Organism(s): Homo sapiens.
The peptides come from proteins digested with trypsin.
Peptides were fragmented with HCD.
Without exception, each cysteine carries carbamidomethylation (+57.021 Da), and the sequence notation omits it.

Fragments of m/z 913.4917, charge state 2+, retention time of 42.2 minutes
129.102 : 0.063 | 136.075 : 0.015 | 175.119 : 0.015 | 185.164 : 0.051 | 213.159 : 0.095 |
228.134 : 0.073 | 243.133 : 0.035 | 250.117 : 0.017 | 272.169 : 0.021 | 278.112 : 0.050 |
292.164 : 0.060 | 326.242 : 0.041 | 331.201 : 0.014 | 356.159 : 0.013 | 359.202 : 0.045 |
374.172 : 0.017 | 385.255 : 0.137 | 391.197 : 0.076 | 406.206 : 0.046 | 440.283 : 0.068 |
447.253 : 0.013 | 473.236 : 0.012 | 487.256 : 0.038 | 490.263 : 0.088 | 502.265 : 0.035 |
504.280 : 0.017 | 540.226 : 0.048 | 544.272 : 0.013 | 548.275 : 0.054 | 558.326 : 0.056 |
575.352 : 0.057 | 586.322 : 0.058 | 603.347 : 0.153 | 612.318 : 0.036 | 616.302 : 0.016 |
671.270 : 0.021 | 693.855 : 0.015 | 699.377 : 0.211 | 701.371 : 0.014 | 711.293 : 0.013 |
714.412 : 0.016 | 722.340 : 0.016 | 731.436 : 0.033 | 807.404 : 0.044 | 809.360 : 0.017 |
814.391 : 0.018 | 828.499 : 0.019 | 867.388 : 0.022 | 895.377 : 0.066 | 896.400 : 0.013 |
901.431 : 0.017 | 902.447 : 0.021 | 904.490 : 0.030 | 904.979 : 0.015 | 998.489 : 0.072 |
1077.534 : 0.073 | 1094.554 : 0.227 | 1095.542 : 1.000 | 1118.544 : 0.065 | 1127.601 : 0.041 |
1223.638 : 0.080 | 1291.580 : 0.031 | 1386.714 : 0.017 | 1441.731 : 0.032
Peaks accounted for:
175.12	y1+
272.17	y2+
385.26	y3+
699.38	y6+
814.39	y7+
901.43	y8+
998.49	y9+
1095.54	y10+
548.28	y10++
1223.64	y11+
612.32	y11++
1386.71	y12+
693.86	y12++
807.40	y14++
213.16	b2+
326.24	b3+
440.28	b4+
603.35	b5+
731.44	b6+
828.50	b7+
1127.60	b10+
1441.73	b13+
1077.53	y10-H2O+
586.32	b5-NH3+
714.41	b6-NH3+
185.16	a2+
575.35	a5+
904.49	parent-H2O++
904.98	parent-NH3++
228.13	int. LN
250.12	int. NY-CO
278.11	int. NY
292.16	int. YK
391.20	int. LNY
406.21	int. NYK
490.26	int. VLNY
136.08	imm Y
Sequence: LVLNYKPPSN(+0.98)AQDLPR (99%)
Monoisotopic mass: 1824.9734 Da
Error: -2.5 ppm
Protein match: Ubiquitin carboxyl-terminal hydrolase 25 (USP25, Q9UHP3)
Position in protein: 196-211
Protein's organism: Homo sapiens
Measured neutral mass: 1824.969 Da
Residues the ladder does not order: L1-V2, A11-D13